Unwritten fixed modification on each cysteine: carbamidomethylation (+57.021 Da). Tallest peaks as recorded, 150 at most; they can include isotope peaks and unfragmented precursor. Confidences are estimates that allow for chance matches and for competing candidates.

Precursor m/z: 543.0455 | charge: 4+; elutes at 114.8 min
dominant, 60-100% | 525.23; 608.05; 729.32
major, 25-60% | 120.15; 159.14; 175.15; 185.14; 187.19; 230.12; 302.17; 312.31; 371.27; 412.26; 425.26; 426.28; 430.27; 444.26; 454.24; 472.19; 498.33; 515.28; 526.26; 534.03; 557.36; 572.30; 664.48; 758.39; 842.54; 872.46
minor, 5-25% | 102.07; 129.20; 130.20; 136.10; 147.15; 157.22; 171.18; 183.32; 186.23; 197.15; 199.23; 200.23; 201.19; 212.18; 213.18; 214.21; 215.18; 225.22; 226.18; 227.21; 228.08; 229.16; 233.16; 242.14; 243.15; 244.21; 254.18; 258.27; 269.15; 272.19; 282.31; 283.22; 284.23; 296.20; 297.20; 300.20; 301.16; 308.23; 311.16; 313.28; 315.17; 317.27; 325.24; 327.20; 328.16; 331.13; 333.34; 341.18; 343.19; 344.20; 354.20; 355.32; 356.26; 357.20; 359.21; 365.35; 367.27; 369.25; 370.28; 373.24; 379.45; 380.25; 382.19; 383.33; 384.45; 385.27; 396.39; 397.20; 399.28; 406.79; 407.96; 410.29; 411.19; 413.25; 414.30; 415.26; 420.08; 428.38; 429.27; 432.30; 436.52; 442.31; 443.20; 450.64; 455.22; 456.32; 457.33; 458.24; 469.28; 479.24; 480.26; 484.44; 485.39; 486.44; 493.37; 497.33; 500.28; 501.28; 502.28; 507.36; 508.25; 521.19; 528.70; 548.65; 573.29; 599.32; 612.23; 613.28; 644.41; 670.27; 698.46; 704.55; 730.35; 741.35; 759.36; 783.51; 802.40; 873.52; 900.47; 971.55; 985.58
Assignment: M[+15.9949]LKPNELITGALNWFLHR
Probability: 99%
Modifications: oxidation on M1
Elemental formula: C100H157N27O25S
Calculated mass: 2168.1565 Da
Bonds covered: 9 of 17
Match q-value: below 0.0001
Source protein: Uncharacterized protein (SPN3US_0208, G5DEV1)
Location: 111-128
Species: Salmonella phage
Measured neutral mass: 2168.153 Da
Matched peaks: 120.15: imm F | 159.14: imm W | 175.15: y1 | 233.16: a2 | 425.26: y3 | 557.36: y9++ or b10++ | 572.30: y4 | 608.05: y10++ | 664.48: y11++ | 729.32: b6 | 730.35: b6 13C | 758.39: y5 | 759.36: y5 13C | 842.54: y14++ or b7 | 872.46: y6 | 873.52: y6 13C | 985.58: y7

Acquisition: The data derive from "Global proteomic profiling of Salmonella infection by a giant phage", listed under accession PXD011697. The sample analysed here came from Salmonella phage SPN3US. Experimental condition: material: cells; medium: M9CA medium with glucose. Digestion of the proteins employed trypsin. The peptides were measured on Orbitrap Fusion Lumos. Fragments were measured at unit resolution, so match them within 0.5 m/z.